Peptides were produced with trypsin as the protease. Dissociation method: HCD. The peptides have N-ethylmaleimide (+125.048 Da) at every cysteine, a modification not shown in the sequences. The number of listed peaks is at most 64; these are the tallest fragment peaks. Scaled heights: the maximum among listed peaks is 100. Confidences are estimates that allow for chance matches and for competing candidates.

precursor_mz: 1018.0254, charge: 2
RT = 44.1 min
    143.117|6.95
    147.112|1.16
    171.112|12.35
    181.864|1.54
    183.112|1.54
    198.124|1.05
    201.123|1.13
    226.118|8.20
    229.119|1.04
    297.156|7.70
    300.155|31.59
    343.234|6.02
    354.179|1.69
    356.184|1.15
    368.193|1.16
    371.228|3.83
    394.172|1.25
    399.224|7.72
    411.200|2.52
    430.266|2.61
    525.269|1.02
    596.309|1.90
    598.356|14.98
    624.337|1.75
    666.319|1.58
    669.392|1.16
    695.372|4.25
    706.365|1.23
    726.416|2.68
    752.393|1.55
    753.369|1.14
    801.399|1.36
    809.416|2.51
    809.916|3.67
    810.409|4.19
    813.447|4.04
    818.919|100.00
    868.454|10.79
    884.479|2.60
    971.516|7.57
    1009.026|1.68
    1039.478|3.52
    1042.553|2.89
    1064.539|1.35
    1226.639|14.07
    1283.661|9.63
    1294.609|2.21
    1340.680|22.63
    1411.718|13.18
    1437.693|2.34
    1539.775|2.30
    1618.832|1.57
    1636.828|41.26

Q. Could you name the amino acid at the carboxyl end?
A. Lysine (K).

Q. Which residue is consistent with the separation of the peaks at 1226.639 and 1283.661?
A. A difference of 57.022 is observed; it matches glycine (G), residue mass 57.021.

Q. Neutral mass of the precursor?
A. It comes to 2034.036 Da, via (m/z − 1.00728) × 2.

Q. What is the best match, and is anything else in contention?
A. AVEVPQAGGPSASASGAPASPVK (confidence 0.99)

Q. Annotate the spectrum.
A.
  818.919 y19²⁺
  1636.828 y19
  300.155 b3
  1340.680 y16
  598.356 y6
  1226.639 y14
  1411.718 y17
  171.112 b2
  868.454 y20²⁺
  1283.661 y15
  226.118 PQ internal
  399.224 b4
  297.156 PQA internal
  971.516 y11
  143.117 a2
  343.234 y3
  695.372 b7
  810.409 y19-NH3²⁺
  813.447 y9
  371.228 a4
  809.916 y19-H2O²⁺
  1042.553 y12
  726.416 y8
  430.266 y4
  884.479 y10
  411.200 PQAGG internal
  809.416 b9
  1437.693 b17
  1539.775 y18
  624.337 b6
  354.179 PQAG internal
  1009.026 p-H2O²⁺
  1618.832 y19-H2O
  752.393 b8
  1064.539 b12
  706.365 y17²⁺
  147.112 y1
  669.392 y7
  201.123 VE-CO internal
  198.124 PQ-CO internal
  229.119 VE internal